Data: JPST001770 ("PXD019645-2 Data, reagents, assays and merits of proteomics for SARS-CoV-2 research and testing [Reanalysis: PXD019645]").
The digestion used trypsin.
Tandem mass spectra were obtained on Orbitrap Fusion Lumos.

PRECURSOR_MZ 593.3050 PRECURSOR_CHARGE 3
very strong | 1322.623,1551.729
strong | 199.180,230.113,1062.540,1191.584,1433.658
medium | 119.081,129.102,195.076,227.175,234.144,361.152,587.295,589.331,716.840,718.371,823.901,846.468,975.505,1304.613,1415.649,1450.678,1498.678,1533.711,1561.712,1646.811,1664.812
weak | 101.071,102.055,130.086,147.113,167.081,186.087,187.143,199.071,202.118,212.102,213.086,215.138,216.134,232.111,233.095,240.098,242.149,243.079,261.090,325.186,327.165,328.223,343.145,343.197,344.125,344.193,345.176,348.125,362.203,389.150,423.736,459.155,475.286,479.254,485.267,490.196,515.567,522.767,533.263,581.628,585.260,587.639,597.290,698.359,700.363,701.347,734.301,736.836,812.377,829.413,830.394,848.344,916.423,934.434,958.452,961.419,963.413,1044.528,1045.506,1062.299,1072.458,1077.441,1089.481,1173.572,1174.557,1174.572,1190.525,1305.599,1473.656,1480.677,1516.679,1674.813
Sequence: LLTQMESEKENLQSK, 99%
Formula: C74H128N20O28S
Precursor mass error: +0.2 ppm
Cleavages seen: 14 of 14
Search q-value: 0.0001
Labelled peaks: y1 = 147.113, y2 = 234.144, y3 = 362.203, y4 = 475.286, y5 = 589.331, y6 = 718.371, y7 = 846.468, y7++ = 423.736, y8 = 975.505, y9 = 1062.540, y10 = 1191.584, y11 = 1322.623, y12 = 1450.678, y13 = 1551.729, y14 = 1664.812, b2 = 227.175, b3 = 328.223, y1-H2O = 129.102, y1-NH3 = 130.086, y2-H2O = 216.134, y3-H2O = 344.193, y3-NH3 = 345.176, y6-H2O = 700.363, y6-NH3 = 701.347, y8-H2O++ = 479.254, y9-H2O = 1044.528, y9-NH3 = 1045.506, y9-H2O++ = 522.767, y10-H2O = 1173.572, y10-NH3 = 1174.557, y11-H2O = 1304.613, y11-NH3 = 1305.599, y12-NH3 = 1433.658, y12-H2O++ = 716.840, y13-H2O = 1533.711, y14-H2O = 1646.811, y14-H2O++ = 823.901, b6-H2O = 698.359, a2 = 199.180, prec-H2O+++ = 587.295, LT-CO internal = 187.143, TQ-CO internal = 202.118, TQ-H2O internal = 212.102, LT internal = 215.138, TQ internal = 230.113, ME-CO internal = 233.095, LQ internal = 242.149, ME-H2O internal = 243.079, ME internal = 261.090, LTQ-H2O internal = 325.186, TQM-H2O internal = 343.145, LTQ internal = 343.197, MES internal = 348.125, TQM internal = 361.152, QME internal = 389.150, TQME internal = 490.196, immonium Q = 101.071, immonium E = 102.055, y10-H2O isotope = 1174.572